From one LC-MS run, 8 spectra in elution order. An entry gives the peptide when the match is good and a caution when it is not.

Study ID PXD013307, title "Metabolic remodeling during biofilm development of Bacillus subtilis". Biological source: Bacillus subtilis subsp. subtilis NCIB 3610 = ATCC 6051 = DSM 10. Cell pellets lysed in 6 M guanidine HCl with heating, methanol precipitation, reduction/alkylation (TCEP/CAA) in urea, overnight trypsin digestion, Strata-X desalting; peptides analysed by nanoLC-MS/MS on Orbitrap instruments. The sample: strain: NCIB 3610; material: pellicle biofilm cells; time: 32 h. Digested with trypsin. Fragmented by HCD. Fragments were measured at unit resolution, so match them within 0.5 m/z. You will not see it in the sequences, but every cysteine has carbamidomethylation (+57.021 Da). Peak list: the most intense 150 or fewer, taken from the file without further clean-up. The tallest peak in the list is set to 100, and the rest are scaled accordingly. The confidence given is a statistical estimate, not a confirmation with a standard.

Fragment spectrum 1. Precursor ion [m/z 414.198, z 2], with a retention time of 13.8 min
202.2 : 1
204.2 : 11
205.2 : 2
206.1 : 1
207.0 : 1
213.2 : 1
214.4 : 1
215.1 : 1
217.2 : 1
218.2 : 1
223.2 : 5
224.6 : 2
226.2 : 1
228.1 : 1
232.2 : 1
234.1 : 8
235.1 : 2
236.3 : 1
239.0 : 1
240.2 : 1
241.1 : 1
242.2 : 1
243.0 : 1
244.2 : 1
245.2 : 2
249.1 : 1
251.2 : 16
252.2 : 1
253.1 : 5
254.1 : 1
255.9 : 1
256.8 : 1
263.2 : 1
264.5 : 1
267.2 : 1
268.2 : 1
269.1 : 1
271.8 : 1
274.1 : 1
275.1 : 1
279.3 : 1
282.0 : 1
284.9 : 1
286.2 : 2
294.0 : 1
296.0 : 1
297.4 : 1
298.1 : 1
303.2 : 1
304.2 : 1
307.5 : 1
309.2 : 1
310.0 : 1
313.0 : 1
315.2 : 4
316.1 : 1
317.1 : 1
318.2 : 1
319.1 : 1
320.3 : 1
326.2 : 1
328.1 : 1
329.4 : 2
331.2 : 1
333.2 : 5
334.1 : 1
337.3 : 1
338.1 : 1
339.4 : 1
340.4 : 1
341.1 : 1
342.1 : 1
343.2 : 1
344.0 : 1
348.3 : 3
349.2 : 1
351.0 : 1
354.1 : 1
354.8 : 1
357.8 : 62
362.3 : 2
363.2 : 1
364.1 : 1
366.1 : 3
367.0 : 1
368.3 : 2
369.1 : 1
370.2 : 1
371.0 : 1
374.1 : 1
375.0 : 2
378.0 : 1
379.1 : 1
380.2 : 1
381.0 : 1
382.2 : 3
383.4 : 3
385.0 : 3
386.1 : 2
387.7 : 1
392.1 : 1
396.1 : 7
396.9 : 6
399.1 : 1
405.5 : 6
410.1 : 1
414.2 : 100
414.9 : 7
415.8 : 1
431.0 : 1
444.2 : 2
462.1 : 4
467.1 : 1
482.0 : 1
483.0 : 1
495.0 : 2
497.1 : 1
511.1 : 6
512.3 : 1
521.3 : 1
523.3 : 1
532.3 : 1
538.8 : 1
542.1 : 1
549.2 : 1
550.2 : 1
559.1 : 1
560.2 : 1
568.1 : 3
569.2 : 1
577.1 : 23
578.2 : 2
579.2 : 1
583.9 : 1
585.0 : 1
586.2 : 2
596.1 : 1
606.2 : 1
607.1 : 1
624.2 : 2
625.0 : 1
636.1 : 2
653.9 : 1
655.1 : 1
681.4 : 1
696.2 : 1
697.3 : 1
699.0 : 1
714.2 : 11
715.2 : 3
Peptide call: unknown

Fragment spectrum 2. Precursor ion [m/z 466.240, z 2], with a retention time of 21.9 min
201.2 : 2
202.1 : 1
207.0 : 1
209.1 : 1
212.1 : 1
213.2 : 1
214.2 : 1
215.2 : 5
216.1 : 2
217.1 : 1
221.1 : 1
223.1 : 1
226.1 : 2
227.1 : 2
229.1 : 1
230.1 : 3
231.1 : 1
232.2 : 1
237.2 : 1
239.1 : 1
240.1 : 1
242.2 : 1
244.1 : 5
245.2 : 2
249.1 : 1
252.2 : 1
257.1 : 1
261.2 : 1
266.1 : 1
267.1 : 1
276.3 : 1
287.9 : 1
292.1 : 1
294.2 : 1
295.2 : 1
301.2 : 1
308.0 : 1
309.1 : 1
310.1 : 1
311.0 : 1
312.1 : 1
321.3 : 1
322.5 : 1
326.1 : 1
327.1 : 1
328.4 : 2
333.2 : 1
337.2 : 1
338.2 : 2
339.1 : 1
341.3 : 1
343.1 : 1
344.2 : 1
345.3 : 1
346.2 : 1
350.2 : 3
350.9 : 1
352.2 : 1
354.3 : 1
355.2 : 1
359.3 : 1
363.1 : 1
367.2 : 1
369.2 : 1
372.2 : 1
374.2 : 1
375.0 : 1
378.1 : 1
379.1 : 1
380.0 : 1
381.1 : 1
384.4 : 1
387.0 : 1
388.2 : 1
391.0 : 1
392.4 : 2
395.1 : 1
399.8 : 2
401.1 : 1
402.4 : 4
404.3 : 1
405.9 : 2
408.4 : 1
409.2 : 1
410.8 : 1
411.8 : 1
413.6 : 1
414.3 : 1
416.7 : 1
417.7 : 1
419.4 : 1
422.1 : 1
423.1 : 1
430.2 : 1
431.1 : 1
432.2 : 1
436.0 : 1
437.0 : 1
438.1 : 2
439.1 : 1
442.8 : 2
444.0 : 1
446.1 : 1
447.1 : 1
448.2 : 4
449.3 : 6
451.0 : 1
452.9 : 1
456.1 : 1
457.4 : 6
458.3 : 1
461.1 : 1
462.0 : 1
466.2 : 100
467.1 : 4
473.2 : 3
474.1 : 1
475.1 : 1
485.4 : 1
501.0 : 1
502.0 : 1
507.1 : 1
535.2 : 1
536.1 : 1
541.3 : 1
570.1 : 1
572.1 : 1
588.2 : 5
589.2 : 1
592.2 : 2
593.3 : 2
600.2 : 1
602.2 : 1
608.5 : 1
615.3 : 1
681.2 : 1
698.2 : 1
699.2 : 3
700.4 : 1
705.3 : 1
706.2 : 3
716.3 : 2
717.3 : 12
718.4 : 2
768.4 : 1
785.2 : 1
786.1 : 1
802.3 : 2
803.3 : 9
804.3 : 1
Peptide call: unidentified

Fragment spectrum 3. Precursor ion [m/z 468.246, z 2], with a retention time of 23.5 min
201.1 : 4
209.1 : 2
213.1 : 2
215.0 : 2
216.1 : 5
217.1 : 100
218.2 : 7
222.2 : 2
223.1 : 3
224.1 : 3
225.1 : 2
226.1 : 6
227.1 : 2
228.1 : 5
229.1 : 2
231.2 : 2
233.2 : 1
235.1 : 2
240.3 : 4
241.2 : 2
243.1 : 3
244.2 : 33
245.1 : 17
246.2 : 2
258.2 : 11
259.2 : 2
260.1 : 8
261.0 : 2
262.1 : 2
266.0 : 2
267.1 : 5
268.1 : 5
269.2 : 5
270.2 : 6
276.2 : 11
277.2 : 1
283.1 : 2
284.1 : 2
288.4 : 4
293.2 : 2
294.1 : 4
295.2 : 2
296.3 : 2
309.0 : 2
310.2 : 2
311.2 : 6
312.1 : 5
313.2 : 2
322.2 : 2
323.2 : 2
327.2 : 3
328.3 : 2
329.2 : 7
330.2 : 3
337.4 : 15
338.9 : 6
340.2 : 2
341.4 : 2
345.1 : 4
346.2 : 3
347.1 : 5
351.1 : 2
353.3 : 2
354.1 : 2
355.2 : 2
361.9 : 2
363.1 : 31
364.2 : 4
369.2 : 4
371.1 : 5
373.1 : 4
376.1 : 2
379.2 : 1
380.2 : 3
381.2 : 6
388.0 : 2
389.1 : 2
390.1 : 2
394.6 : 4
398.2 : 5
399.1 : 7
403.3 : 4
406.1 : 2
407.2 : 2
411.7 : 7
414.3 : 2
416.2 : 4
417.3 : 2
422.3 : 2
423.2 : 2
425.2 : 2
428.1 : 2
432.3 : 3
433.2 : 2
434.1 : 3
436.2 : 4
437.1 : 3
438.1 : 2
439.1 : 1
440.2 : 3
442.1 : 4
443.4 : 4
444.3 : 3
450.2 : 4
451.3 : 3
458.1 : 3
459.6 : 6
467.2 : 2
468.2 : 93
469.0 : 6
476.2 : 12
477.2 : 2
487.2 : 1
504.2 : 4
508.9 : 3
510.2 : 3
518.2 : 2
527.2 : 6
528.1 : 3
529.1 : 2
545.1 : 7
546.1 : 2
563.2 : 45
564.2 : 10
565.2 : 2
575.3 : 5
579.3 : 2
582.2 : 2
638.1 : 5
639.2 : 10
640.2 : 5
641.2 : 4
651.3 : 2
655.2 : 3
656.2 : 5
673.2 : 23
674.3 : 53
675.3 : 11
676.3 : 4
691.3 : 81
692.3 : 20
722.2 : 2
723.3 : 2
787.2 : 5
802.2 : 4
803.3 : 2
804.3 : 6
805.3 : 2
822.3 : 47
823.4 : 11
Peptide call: LMQSLSEK (confidence 0.95)
Monoisotopic mass: 934.4794 Da
Bonds covered: 6 of 7
Order not shown by the fragments: E7-K8
Peak annotations:
217.1 → a2
258.2 → y2-H2O
276.2 → y2
363.1 → y3
364.2 → y3 13C
373.1 → b3
442.1 → b4-H2O
476.2 → y4
477.2 → y4 13C
563.2 → y5
564.2 → y5 13C
673.2 → y6-H2O
674.3 → y6-NH3
675.3 → y6-NH3 13C
691.3 → y6
692.3 → y6 13C
822.3 → y7
823.4 → y7 13C

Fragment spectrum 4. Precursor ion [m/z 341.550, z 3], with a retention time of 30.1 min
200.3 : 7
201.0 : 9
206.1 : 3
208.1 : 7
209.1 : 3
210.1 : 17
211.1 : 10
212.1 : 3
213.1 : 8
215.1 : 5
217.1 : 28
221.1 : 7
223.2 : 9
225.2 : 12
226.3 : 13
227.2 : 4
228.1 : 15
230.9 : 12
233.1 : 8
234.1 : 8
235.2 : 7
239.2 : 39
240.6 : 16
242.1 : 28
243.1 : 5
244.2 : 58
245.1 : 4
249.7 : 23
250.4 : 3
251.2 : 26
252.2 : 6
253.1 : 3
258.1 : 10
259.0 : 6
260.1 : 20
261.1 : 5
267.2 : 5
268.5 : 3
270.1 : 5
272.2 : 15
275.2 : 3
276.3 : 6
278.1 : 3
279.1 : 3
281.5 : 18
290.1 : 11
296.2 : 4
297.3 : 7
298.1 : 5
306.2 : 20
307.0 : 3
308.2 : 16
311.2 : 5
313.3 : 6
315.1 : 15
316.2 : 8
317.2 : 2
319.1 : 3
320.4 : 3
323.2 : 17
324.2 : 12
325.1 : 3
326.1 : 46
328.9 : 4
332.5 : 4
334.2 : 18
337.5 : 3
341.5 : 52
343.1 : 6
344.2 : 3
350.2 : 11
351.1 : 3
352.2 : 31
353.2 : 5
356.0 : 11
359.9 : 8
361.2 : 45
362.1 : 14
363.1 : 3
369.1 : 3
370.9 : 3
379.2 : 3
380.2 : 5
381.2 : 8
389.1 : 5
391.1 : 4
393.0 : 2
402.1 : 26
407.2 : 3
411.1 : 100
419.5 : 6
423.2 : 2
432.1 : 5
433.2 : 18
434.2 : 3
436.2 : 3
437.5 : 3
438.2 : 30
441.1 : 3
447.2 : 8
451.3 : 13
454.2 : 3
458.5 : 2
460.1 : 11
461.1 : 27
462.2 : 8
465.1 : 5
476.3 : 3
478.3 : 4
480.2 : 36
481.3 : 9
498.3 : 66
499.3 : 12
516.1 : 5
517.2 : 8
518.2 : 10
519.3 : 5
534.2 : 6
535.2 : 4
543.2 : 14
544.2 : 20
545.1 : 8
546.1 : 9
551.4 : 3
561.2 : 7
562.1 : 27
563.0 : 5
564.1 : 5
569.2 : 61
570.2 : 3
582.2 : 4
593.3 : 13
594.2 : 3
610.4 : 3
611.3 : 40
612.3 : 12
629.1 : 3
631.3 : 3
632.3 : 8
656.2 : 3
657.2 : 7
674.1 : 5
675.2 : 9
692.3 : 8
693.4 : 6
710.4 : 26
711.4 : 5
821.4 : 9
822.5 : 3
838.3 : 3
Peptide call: ALQVIHTLK (confidence 0.85)
Monoisotopic mass: 1021.6284 Da
Bonds covered: 5 of 8
Order not shown by the fragments: A1-Q3, L8-K9
Peak annotations:
242.1 → y2-H2O
249.7 → y4(2+)
260.1 → y2
306.2 → y5(2+)
356.0 → y6(2+)
361.2 → y3
362.1 → y3 13C
498.3 → y4
499.3 → y4 13C
611.3 → y5
612.3 → y5 13C
710.4 → y6
711.4 → y6 13C

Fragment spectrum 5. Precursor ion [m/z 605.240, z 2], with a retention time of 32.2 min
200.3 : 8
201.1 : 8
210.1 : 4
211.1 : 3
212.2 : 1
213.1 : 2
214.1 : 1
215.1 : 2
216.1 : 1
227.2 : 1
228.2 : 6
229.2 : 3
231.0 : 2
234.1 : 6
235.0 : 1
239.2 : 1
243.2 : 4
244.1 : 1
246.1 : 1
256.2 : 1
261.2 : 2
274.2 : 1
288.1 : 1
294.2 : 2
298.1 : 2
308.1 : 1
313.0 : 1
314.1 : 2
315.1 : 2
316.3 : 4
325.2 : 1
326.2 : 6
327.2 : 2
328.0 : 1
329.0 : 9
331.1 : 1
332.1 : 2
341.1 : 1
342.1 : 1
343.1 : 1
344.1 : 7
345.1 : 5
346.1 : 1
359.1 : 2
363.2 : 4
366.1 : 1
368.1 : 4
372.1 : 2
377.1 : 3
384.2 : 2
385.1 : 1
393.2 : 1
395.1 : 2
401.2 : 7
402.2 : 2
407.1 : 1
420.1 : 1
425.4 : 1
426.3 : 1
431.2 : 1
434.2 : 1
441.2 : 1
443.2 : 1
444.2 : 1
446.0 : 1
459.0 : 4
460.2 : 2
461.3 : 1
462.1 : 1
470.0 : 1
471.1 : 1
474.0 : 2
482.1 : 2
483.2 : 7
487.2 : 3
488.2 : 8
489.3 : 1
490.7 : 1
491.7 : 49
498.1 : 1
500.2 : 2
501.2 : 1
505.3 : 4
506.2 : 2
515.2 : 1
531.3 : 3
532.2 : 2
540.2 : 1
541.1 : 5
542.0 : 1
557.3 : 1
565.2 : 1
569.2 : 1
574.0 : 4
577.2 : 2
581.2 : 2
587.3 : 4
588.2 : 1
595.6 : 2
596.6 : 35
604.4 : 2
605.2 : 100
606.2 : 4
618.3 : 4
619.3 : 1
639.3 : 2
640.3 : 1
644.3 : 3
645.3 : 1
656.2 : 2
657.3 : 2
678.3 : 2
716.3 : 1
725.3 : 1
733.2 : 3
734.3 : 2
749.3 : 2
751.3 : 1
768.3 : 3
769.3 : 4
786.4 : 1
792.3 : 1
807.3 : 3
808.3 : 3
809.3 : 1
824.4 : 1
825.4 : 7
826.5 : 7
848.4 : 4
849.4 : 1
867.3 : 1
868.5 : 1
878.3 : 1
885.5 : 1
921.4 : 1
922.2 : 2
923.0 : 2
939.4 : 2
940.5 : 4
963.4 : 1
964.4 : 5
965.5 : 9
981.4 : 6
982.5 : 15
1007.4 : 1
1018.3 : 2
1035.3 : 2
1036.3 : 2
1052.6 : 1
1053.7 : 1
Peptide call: not identified

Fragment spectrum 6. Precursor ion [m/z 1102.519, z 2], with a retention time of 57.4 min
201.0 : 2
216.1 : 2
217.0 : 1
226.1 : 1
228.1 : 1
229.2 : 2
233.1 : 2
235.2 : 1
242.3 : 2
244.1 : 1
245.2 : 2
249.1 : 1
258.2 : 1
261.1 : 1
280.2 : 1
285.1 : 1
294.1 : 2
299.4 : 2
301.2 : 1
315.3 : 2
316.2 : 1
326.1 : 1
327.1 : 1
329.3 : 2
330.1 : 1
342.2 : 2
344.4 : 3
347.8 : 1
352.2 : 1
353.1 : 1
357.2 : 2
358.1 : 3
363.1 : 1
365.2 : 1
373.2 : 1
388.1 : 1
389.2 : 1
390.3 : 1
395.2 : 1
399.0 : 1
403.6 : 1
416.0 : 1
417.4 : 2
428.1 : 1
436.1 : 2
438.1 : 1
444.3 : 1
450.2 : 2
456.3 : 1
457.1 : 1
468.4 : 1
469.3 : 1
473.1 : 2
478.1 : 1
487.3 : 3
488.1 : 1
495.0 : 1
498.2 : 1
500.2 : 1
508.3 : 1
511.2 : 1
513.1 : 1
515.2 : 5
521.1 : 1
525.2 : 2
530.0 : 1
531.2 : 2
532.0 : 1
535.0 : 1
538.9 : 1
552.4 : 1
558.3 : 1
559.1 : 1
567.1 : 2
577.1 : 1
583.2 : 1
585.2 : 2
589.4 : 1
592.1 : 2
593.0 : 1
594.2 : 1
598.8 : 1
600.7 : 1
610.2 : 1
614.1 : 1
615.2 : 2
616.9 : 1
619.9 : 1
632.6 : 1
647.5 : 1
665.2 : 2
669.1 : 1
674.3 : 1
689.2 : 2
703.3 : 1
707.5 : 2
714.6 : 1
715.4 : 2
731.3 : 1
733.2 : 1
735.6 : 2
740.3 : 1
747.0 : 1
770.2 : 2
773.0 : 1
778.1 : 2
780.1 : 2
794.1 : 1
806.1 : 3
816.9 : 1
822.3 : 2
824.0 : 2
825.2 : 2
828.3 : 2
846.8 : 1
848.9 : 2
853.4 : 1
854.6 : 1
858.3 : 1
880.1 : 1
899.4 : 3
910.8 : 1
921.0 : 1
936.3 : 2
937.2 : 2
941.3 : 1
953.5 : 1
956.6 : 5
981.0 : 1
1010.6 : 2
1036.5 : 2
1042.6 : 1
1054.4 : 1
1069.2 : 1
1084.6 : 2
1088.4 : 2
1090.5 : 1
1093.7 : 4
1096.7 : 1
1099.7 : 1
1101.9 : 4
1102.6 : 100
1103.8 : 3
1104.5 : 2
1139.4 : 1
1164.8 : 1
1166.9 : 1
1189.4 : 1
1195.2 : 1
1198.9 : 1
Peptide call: no peptide assigned

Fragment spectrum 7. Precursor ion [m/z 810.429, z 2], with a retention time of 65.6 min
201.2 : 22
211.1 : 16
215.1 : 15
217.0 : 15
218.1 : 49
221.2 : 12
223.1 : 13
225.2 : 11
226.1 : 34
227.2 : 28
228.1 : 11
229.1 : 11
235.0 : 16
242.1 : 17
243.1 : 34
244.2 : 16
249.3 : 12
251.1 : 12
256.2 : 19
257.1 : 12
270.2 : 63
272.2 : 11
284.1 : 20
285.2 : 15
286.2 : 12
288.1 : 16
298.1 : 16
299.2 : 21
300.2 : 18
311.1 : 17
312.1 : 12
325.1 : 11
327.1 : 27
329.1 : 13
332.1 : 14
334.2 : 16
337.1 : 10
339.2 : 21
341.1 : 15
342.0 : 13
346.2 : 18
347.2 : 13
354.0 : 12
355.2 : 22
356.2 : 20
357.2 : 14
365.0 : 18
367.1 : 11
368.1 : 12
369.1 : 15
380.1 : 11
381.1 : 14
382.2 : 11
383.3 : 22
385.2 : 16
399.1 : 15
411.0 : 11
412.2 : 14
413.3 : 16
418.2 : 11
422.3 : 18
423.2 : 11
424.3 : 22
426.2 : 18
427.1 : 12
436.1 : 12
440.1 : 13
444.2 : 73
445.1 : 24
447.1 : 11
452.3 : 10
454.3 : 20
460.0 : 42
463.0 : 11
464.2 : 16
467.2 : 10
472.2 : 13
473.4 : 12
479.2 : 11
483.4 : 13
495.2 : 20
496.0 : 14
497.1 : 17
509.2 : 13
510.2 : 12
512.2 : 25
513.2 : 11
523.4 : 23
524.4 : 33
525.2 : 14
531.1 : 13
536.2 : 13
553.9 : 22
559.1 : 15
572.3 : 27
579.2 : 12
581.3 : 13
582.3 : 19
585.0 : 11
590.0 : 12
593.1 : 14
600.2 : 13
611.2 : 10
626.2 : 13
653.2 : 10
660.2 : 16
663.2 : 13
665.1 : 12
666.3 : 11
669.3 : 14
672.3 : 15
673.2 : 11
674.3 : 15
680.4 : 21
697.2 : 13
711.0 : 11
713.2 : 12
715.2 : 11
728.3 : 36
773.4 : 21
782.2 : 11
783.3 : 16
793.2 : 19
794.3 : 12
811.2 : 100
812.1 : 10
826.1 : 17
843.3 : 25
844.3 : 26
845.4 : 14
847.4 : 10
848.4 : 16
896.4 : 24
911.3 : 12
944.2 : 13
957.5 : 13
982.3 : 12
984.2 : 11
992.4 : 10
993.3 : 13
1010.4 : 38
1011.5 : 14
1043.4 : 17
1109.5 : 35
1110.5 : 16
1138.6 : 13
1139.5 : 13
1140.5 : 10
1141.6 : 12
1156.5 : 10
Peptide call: unknown

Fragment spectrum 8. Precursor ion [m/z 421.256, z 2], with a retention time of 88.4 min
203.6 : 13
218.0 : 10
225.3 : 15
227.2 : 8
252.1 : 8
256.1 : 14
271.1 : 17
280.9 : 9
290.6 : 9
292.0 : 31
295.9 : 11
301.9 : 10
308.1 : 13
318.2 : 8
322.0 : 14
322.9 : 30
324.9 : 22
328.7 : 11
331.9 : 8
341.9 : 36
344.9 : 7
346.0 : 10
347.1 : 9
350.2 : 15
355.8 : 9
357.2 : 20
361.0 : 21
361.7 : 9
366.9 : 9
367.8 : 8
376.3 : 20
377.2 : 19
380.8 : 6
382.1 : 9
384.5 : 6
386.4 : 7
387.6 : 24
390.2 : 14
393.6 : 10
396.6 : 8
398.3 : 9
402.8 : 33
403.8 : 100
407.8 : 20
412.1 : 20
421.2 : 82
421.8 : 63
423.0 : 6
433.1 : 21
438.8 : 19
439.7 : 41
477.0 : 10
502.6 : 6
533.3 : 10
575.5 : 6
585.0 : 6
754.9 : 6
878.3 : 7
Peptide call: none found